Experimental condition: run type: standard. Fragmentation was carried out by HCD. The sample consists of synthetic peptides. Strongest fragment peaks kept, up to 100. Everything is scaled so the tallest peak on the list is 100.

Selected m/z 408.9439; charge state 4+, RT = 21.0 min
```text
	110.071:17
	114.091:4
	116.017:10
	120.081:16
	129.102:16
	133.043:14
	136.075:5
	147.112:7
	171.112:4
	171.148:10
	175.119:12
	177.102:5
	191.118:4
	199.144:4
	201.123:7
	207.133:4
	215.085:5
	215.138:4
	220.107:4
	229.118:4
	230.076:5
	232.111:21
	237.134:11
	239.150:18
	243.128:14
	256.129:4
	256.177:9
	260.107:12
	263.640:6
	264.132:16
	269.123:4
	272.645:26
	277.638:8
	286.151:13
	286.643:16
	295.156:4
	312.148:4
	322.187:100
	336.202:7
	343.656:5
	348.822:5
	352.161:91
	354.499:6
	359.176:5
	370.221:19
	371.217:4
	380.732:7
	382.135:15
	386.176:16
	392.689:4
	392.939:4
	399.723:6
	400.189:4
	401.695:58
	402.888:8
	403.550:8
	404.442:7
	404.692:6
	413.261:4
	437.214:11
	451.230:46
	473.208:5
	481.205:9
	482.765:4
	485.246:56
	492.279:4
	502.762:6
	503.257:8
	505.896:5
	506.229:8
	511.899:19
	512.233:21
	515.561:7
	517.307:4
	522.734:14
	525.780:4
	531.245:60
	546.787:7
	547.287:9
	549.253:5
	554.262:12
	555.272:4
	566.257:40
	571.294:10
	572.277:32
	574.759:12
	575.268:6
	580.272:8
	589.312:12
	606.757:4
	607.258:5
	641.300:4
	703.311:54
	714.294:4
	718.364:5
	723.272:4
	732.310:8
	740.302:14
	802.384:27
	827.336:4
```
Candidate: VRNDSC(+57.02)VVHEDFR
ID confidence: confident, 99%
Modifications: carbamidomethylation on C6
Error: -0.6 ppm
Intensity explained: 72%
Observed mass: 1631.746 Da
Stretches of unproven order: none
Peaks accounted for: 110.07 imm. H | 120.08 b2-NH3^2 | 133.04 imm. C(cam) | 171.15 int(VV-CO) | 175.12 y1 | 177.10 b3-NH3^2 | 199.14 int(VV) | 230.08 int(ND) | 232.11 int(C(+57.02)V-CO) | 237.13 int(VH) | 239.15 b2-NH3 | 243.13 b4^2 | 256.18 b2 | 260.11 int(C(+57.02)V) | 277.64 b5-H2O^2 | 286.64 b5^2 | 322.19 y2 | 336.20 int(VVH) | 352.16 y5^2 | 354.50 y8^3 | 359.18 int(C(+57.02)VV) | 370.22 b3 | 382.14 int(HED) | 386.18 int(RND) | 392.69 y6-H2O^2 | 401.70 y6^2 | 404.44 prec-H2O^4 | 404.69 prec-H2O^4+i | 437.21 y3 | 451.23 y7^2 | 473.21 int(RNDS) | 481.21 int(VHED) | 485.25 b4 | 511.90 y12^3 | 512.23 y12^3+i | 522.73 y8-NH3^2 | 531.25 y8^2 | 566.26 y4 | 572.28 b5 | 574.76 y9^2 | 703.31 y5 | 714.29 b6-H2O | 732.31 b6 | 802.38 y6